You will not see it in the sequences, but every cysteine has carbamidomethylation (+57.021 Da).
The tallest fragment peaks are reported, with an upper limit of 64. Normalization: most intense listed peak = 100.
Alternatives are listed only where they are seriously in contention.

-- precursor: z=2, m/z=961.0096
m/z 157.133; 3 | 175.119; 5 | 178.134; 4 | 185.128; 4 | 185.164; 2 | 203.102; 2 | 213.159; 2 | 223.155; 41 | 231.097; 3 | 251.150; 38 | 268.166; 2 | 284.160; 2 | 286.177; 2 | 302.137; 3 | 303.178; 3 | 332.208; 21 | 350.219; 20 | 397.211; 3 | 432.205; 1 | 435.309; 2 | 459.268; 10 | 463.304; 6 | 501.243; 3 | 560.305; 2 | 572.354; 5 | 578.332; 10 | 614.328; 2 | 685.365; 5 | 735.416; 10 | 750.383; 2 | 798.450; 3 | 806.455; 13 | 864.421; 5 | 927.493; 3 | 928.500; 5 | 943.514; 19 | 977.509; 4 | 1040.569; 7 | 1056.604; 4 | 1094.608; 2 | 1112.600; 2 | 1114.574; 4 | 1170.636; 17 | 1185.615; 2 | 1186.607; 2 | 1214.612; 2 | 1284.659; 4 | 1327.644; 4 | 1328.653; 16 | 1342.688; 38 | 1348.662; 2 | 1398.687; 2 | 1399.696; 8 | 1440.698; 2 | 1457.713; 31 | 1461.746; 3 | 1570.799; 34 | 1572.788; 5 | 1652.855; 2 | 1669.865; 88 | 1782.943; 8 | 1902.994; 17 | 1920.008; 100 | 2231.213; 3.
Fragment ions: 175.119 [y(1)]; 223.155 [a(2)]; 251.150 [b(2)]; 303.178 [y(2)]; 459.268 [y(4)]; 572.354 [y(5)]; 735.416 [y(6)]; 806.455 [y(7)]; 943.514 [y(8)]; 1056.604 [y(9)]; 1170.636 [y(10)]; 1186.607 [b(11)]; 1342.688 [y(12)]; 1652.855 [y(15)-H2O]
Plausible peptides:
1. HITINGDNLHAYLGVQR [99%]
Modifications: none | Chemical formula: C84H133N27O25 | Calculated mass: 1919.9966 Da | Bond coverage: 11 of 16 | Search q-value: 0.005 | Protein: Lon protease (lon, A0AA42U9V1) | Organism: Enterobacter cloacae

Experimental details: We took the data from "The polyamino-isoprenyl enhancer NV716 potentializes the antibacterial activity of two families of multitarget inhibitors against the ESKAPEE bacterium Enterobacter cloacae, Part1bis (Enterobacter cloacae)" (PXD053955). The material is from Enterobacter cloacae. The peptides come from proteins digested with trypsin. Run on Q Exactive Plus. Fragments with a clear isotope pattern were recalculated as singly charged ions.